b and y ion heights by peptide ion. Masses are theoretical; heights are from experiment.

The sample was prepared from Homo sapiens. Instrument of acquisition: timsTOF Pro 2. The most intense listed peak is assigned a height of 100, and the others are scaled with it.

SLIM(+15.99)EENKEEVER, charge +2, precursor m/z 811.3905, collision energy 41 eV
```
304.162:33 y2
314.207:61 b3
403.230:38 y3
461.243:38 b4
532.273:18 y4
590.285:64 b5
661.315:18 y5
903.453:16 y7
1032.496:100 y8
1161.538:56 y9
1308.574:16 y10
```

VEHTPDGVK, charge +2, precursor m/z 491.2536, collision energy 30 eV
```
246.181:16 y2
303.203:100 y3
366.177:47 b3
418.230:41 y4
467.225:88 b4
515.282:93 y5
564.278:44 b5
616.330:89 y6
679.305:33 b6
736.326:11 b7
753.389:33 y7
882.432:50 y8
```

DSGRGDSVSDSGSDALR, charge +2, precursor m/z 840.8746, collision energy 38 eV
```
359.240:92 y3
416.189:62 b4
473.210:50 b5
588.237:94 b6
705.353:100 y7
861.370:44 b9
907.412:65 y9
976.397:42 b10
1063.429:83 b11
1093.512:44 y11
1207.482:19 b13
1322.509:25 b14
```

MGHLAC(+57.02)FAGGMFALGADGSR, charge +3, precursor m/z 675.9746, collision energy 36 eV
```
326.128:32 b3
562.258:100 y6
675.342:32 y7
746.379:30 y8
893.448:27 y9
1002.428:27 b10
1133.469:12 b11
1280.537:32 b12
```

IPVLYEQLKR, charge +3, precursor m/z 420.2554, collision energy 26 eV
```
310.213:100 b3
416.298:92 y3
544.357:21 y4
673.399:69 y5
836.462:73 y6
```

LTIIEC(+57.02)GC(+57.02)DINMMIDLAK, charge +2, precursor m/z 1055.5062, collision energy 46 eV
```
331.234:80 y3
446.261:71 y4
690.385:100 y6
821.426:13 y7
1062.459:18 b9
1163.580:66 y10
1380.632:13 y12
1669.705:13 y14
```

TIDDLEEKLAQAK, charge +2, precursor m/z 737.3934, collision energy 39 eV
```
215.139:48 b2
218.150:43 y2
330.166:77 b3
346.208:48 y3
417.246:98 y4
445.193:95 b4
530.330:93 y5
558.277:100 b5
658.425:47 y6
687.320:17 b6
787.467:45 y7
916.510:35 y8
1029.594:37 y9
1057.541:13 b9
1128.578:35 b10
1144.621:67 y10
1256.637:25 b11
1259.648:63 y11
```

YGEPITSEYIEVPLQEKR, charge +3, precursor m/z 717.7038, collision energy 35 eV
```
432.257:10 y3
435.264:61 y7++
560.271:43 b5
661.319:25 b6
748.351:16 b7
770.452:100 y6
869.520:23 y7
998.563:71 y8
1040.457:12 b9
1111.647:21 y9
1282.584:23 b11
```

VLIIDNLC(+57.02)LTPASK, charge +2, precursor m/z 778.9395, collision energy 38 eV
```
213.160:32 b2
234.145:42 y2
326.244:100 b3
402.235:54 y4
439.328:13 b4
503.282:11 y5
554.355:11 b5
616.366:6 y6
668.398:24 b6
776.397:46 y7
781.482:38 b7
889.481:20 y8
941.512:5 b8
1003.524:25 y9
1118.551:31 y10
1231.635:29 y11
1344.719:8 y12
```

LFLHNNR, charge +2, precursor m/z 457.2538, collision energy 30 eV
```
175.119:24 y1
261.160:16 b2
289.162:21 y2
403.205:65 y3
540.264:85 y4
625.346:13 b5
653.348:100 y5
800.416:4 y6
```